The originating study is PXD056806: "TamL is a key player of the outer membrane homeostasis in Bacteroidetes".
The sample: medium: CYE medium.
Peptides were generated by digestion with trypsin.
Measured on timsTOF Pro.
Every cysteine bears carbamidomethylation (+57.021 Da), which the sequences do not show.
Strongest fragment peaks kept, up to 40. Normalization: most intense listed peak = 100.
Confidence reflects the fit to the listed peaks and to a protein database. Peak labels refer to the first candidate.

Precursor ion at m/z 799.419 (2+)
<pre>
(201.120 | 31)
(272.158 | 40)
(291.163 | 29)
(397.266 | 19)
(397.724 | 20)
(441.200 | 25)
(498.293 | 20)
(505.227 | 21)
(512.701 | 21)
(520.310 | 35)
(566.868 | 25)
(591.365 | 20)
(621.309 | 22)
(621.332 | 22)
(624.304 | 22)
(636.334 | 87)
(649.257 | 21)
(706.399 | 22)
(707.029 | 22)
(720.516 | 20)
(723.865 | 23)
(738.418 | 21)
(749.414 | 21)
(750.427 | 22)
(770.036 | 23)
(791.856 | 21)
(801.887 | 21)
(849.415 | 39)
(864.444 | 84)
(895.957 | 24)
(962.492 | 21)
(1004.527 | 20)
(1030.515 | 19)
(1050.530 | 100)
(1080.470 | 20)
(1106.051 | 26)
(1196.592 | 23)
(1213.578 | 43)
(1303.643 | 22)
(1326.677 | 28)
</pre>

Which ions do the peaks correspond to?
272.158 b3
291.163 y3
636.334 y6
749.414 y7
849.415 b7
864.444 y8
962.492 b8
1050.530 y9
1213.578 y10
1326.677 y11

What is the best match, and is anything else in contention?
TGILYWDIPFTSGK - 99%